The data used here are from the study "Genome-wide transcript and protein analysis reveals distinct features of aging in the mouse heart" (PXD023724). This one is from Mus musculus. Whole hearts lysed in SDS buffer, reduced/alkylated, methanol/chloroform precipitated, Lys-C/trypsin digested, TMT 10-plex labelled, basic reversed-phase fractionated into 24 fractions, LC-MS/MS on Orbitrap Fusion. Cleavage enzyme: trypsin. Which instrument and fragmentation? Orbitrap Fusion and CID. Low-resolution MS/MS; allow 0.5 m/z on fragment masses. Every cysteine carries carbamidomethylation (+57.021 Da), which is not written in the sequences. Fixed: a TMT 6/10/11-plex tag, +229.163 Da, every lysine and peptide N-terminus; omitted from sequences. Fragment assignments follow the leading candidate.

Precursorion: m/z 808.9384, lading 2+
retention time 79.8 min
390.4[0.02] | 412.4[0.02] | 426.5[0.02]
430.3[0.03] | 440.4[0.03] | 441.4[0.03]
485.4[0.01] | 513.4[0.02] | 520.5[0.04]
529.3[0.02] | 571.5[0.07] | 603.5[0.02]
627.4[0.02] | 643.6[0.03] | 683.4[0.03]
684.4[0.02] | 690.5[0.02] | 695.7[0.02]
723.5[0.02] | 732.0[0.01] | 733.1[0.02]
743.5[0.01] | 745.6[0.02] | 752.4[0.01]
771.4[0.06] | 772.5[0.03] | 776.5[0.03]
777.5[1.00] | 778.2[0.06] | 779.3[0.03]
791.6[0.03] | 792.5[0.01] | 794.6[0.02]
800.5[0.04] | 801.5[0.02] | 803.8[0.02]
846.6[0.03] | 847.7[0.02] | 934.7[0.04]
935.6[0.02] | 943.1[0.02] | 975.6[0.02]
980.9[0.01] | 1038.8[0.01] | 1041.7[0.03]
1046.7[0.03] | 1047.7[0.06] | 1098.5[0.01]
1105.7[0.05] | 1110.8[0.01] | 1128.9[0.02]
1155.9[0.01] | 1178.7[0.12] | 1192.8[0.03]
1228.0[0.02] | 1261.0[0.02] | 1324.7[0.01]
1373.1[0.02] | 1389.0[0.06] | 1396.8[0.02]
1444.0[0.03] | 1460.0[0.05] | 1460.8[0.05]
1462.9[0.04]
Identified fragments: 440.4 [b_2], 520.5 [y_3], 571.5 [b_3], 683.4 [y_4], 771.4 [b_5], 772.5 [b_5 isotope], 846.6 [y_5], 934.7 [b_6], 935.6 [b_6 isotope], 1046.7 [y_7]
Possible identities:
1. PIMAEYYGSK (confidence 85%)
Chemical formula: C69[13C]8H119N13[15N]2O20S | Matched intensity: 14% | Source protein: Inhibitor of carbonic anhydrase (Inhca, Q9DBD0) | Protein positions: 98-107 | Taxon: Mus musculus | Order taken from the database: P1-I2, A4-E5, G8-K10